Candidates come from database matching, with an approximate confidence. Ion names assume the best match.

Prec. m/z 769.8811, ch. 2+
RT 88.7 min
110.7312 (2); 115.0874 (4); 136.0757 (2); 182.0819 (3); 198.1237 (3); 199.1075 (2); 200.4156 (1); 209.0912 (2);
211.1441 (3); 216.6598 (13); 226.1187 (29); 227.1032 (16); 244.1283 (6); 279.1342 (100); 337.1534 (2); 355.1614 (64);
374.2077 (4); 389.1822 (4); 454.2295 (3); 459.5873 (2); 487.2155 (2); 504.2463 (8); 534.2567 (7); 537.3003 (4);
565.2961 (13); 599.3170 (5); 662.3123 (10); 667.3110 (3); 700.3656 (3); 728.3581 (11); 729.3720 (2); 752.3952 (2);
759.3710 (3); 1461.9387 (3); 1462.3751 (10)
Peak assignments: 182.0819 = y1+; 279.1342 = y2+; 504.2463 = y4+; 667.3110 = y5+; 209.0912 = b2+; 534.2567 = b5+; 662.3123 = b6+; 759.3710 = b7+; 389.1822 = y3-H2O+; 487.2155 = y4-NH3+; 337.1534 = PEQ-H2O internal; 355.1614 = PEQ internal; 374.2077 = PLY internal; 454.2295 = VPEQ internal; 565.2961 = PEQPL internal; 599.3170 = PLYPQ internal; 728.3581 = PEQPLY internal; 136.0757 = immonium Y
Best match: [Gln->pyro-Glu]-QPVPEQPLYPQPY [0.99]
Mods: cyclisation to pyroglutamate on the N-terminus
Molecular formula: C74H103N15O21
Error: +1.5 ppm
Explained intensity: 70%
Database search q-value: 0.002
Taxon: Homo sapiens
Measured neutral mass: 1537.748 Da
Order not shown by the fragments: Q1-P2, V3-E5, P10-Q11

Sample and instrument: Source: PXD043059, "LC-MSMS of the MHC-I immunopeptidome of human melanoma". The biological material was derived from Homo sapiens. Experimental condition: extract: MHC class I immunoprecipitated peptides. Was there a digestion step? No, the peptides were measured without protease treatment. The instrument in this experiment was orbitrap.